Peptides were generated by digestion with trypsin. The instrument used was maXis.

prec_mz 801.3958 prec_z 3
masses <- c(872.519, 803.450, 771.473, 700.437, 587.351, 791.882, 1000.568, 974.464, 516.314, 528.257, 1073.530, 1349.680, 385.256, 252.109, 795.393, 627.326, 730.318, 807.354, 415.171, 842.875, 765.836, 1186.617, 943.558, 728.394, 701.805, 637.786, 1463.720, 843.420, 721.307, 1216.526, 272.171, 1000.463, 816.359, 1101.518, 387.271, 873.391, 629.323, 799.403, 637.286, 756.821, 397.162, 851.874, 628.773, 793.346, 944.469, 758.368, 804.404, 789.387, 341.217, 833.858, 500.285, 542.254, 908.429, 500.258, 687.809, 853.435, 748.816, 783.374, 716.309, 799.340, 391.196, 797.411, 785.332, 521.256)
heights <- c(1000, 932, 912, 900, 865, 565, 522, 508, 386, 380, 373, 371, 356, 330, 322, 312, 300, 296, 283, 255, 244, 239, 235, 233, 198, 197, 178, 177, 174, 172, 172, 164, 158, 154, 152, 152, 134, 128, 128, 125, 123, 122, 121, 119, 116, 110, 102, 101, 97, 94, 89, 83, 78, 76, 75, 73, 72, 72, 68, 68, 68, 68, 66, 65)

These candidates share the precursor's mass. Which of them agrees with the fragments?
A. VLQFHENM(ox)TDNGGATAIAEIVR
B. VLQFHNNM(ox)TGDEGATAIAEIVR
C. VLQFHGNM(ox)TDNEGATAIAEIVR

B

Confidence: almost certain, 99%
Explained peaks:
872.519	y8
771.473	y7
700.437	y6
587.351	y5
1000.568	y10
516.314	y4
795.393	prec-H2O^3+
730.318	b13^2+
807.354	b15-H2O^2+
842.875	b16-H2O^2+
765.836	b14^2+
943.558	y9
701.805	b12^2+
637.786	b11^2+ isotope
721.307	b13-H2O^2+
1000.463	b8
816.359	b15^2+
1101.518	b9
387.271	y3
637.286	b11^2+
756.821	b14-H2O^2+
851.874	b16^2+
628.773	b11-NH3^2+
341.217	b3
542.254	b9-H2O^2+
908.429	b17^2+
853.435	b7
Probably mixed in: HNYLVMDVEDIPR, 2+, precursor 800.89. Ions: b2 252.109, y2 272.171, y3 385.256, b3 415.171, y4 500.285, b4 528.257, b5 627.326, y5 629.323, y6 728.394, b6 758.368, y7 843.420, b7 873.391, y8 974.464, y9 1073.530, y10 1186.617, b10 1216.526, y11 1349.680, y12 1463.720